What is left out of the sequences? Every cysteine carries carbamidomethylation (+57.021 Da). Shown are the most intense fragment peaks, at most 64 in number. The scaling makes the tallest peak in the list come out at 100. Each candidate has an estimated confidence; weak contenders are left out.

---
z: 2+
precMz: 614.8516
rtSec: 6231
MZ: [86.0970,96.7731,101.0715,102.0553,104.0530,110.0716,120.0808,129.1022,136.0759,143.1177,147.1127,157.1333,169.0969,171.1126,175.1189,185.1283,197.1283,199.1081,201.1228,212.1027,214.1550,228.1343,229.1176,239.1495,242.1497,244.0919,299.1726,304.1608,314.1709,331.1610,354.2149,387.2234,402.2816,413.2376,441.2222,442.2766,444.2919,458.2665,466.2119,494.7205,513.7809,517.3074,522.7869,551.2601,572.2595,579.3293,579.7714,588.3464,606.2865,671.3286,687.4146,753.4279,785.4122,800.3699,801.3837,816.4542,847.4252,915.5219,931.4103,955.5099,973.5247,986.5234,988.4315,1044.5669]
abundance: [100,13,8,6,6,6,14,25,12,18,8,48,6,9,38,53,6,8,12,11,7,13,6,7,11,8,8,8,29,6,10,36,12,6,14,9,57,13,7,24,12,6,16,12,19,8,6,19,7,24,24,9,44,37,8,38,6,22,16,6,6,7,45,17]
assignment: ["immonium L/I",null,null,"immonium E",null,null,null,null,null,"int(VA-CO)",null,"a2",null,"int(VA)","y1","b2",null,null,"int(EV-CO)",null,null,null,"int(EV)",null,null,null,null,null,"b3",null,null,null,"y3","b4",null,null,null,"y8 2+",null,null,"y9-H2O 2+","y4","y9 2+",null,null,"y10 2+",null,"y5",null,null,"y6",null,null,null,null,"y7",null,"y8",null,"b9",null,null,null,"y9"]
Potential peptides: {"ALEVEVADKVR": 0.90}
Molecular formula: C53H93N15O18; Calculated monoisotopic mass: 1227.6823 Da; Mass error: +5.2 ppm; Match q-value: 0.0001; Measured neutral mass: 1227.689 Da
Another precursor seems to contribute: AGLGMEVMHER/2 at m/z 615.29, with b3 (242.1497); b4 (299.1726); y2 (304.1608); y3 (441.2222); y4 (572.2595); y5 (671.3286); y6 (800.3699); y7 (931.4103); y8 (988.4315)

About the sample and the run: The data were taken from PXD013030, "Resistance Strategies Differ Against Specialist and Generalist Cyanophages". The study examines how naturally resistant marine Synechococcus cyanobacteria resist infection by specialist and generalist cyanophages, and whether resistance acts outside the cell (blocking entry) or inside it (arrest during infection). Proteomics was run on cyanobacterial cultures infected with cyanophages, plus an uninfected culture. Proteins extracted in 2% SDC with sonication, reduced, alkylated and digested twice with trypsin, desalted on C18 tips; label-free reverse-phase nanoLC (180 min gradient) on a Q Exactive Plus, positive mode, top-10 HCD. The sample: organism: Synechococcus; treatment: cyanophage infection. The proteins had been digested by trypsin. The data were collected using HCD fragmentation.